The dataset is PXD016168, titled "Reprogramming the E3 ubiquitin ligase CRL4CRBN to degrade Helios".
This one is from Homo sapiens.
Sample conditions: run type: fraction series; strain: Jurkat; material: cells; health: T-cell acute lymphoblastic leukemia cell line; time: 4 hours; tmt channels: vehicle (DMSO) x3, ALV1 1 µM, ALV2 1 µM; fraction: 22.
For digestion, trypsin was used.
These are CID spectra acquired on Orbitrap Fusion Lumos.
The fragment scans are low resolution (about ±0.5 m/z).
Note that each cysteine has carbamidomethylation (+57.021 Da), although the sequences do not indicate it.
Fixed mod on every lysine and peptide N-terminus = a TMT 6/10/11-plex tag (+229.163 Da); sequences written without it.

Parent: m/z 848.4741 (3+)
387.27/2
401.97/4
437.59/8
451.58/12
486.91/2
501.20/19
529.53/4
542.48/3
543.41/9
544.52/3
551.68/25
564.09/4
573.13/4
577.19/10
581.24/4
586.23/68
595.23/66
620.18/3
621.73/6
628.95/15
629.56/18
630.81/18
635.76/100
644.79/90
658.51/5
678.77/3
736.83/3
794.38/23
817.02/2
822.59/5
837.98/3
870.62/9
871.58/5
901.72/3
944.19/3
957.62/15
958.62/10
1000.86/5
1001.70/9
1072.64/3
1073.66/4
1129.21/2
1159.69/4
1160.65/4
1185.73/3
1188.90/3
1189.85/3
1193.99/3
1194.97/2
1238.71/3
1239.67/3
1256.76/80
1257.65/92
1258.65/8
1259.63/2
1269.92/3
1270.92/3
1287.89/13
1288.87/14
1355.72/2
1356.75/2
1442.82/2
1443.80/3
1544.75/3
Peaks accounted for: 401.97 -> b4 2+ | 451.58 -> b5 2+ | 501.20 -> b6 2+ | 543.41 -> y5 | 544.52 -> y5 13C | 551.68 -> b7 2+ | 586.23 -> b8-H2O 2+ | 595.23 -> b8 2+ | 628.95 -> y12 2+ | 635.76 -> b9-H2O 2+ | 644.79 -> b9 2+ | 658.51 -> y6 | 794.38 -> b12 2+ | 870.62 -> y8 | 901.72 -> b5 | 957.62 -> y9 | 958.62 -> y9 13C | 1000.86 -> b6 | 1072.64 -> y10 | 1159.69 -> y11 | 1188.90 -> b8 | 1189.85 -> b8 13C | 1238.71 -> y12-H2O | 1239.67 -> y12-NH3 | 1256.76 -> y12 | 1269.92 -> b9-H2O | 1287.89 -> b9 | 1355.72 -> y13 | 1442.82 -> y14
Possible identities:
1. KGTGVVTSVPSDSPDDIAALR, 99%
Molecular formula: C104[13C]8H189N27[15N]2O37
Cleavages seen: 12 of 20
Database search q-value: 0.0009
Source protein: Leucine--tRNA ligase, cytoplasmic (LARS1, Q9P2J5)
Protein positions: 384-404
Species: Homo sapiens